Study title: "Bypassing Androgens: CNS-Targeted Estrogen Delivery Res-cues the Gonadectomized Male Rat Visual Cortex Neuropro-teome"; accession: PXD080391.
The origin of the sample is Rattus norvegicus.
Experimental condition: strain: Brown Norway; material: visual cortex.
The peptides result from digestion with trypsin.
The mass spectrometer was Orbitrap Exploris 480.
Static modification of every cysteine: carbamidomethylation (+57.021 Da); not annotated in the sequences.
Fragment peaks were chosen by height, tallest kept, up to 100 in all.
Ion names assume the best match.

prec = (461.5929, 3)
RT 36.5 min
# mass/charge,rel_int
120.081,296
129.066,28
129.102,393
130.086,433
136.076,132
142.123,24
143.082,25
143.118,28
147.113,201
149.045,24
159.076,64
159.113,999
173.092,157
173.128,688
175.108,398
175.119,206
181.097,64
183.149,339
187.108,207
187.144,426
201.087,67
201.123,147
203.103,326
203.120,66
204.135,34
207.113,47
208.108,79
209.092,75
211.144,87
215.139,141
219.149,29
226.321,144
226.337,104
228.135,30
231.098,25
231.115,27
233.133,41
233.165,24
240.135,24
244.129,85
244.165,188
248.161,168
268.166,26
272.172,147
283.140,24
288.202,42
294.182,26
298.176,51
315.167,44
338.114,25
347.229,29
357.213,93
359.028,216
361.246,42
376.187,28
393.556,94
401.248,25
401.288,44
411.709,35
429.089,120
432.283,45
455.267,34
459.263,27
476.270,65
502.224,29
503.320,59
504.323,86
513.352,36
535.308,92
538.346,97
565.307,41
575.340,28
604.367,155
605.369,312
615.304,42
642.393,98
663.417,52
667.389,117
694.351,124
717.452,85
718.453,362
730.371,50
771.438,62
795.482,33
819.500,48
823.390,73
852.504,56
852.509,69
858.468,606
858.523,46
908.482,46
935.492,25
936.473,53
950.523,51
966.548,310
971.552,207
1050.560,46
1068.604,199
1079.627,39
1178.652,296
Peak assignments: 147.113 = y1 +K | 244.165 = y2 +P | 513.352 = y4 +RI | 642.393 = y5 +E | 771.438 = y6 +E | 858.468 = y7 +S | 971.552 = y8 +I | 1068.604 = y9 +P | 187.108 = b2 +SV | 315.167 = b3 +Q | 129.102 = y1-H2O | 130.086 = y1-NH3 | 1178.652 = y10-H2O | 159.113 = a2 | 298.176 = internal PIS | 502.224 = internal SEER
Best hit: SVQPISEERIPK (confidence 99%)
Modifications: none | Monoisotopic mass: 1381.7565 Da | Precursor neutral mass: 1381.757 Da | Residues whose order the peaks leave open: S1-V2, R9-I10
Looks chimeric with: SLTINGKEHLLR/3 at m/z 460.94, with 175.119 = y1 | 201.123 = b2 | 288.202 = y2 | 401.288 = y3 | 538.346 = y4 | 667.389 = y5 | 795.482 = y6 | 852.504 = y7 | 966.548 = y8 | 1079.627 = y9